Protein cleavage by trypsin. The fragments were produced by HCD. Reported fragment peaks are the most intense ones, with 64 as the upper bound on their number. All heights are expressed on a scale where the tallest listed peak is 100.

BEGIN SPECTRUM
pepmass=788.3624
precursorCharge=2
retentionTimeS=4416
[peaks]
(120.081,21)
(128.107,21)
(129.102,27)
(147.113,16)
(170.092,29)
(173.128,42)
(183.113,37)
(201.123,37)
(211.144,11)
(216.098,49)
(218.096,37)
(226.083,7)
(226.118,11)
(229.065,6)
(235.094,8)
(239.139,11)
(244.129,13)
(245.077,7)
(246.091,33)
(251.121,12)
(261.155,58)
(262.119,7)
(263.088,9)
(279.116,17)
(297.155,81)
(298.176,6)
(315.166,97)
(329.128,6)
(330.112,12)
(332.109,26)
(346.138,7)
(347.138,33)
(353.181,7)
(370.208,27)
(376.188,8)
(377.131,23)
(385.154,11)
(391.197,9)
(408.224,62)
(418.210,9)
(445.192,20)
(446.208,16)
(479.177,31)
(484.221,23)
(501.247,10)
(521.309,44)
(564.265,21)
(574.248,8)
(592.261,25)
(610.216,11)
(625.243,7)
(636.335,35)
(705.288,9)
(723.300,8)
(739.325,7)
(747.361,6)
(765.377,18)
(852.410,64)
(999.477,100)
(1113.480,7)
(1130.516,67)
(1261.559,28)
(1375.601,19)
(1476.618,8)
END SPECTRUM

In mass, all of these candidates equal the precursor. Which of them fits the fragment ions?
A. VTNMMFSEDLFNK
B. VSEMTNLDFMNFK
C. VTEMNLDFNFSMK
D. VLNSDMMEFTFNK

VTNMMFSEDLFNK, listed as A. The number of matched b and y ions is 14 for A, 2 for B, 4 for C and 3 for D.

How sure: 0.99
Peak labels: imm F 120.081 | y1-H2O 129.102 | y1 147.113 | a2 173.128 | b2-H2O 183.113 | b2 201.123 | int. TN 216.098 | int. NM-CO 218.096 | int. MM-CO 235.094 | y2-NH3 244.129 | int. ED 245.077 | int. NM 246.091 | int. MF-CO 251.121 | y2 261.155 | int. FN 262.119 | int. MM 263.088 | int. MF 279.116 | b3-H2O 297.155 | b3 315.166 | int. TNM-H2O 329.128 | int. SED 332.109 | int. TNM 347.138 | int. DLF 376.188 | int. NMM 377.131 | y3-NH3 391.197 | y3 408.224 | a4 418.210 | int. SEDL 445.192 | b4 446.208 | int. FSED 479.177 | y4 521.309 | y5 636.335 | y6-H2O 747.361 | y6 765.377 | y7 852.410 | y8 999.477 | y9 1130.516 | y10 1261.559 | y11 1375.601